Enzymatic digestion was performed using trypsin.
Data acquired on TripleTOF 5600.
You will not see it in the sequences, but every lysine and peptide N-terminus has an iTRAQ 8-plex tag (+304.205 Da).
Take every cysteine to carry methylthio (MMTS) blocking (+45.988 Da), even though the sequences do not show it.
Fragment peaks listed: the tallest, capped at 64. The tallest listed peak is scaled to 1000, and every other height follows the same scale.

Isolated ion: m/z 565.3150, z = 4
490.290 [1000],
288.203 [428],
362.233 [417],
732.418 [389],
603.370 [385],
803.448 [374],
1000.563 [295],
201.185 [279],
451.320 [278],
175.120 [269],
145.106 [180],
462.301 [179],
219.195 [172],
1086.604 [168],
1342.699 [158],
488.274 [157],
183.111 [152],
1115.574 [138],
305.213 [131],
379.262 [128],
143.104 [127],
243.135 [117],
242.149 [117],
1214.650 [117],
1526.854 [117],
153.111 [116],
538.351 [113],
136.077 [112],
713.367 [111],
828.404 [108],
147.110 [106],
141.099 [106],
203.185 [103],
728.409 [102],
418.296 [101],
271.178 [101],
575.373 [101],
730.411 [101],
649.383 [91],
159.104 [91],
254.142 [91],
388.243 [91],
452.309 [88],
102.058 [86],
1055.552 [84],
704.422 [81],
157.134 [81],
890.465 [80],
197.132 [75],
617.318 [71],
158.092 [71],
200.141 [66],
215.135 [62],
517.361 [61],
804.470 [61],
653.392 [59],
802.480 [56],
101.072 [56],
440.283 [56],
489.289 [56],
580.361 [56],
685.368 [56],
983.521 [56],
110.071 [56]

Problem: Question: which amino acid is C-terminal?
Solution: Arginine [R].

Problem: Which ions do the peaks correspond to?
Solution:
  101.072 imm. Q
  158.092 y1-NH3+
  175.120 y1+
  242.149 int QL
  243.135 int LE
  271.178 y2-NH3+
  288.203 y2+
  305.213 tag ion
  362.233 b1+
  462.301 a2+
  488.274 y4+
  490.290 b2+
  575.373 a3+
  603.370 b3+
  617.318 y5+
  704.422 a4+
  728.409 y13++
  730.411 y6+
  732.418 b4+
  803.448 b5+
  983.521 y9-NH3+
  1000.563 y9+
  1115.574 y10+
  1214.650 y11+
  1342.699 y12+
  1526.854 y14+

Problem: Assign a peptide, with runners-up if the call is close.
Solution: GQLEALQVDGGRLEAELR
Conf.: firm, 99%

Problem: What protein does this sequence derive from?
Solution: Keratin, type II cytoskeletal 7 (KRT7, P08729), residues 150 to 167.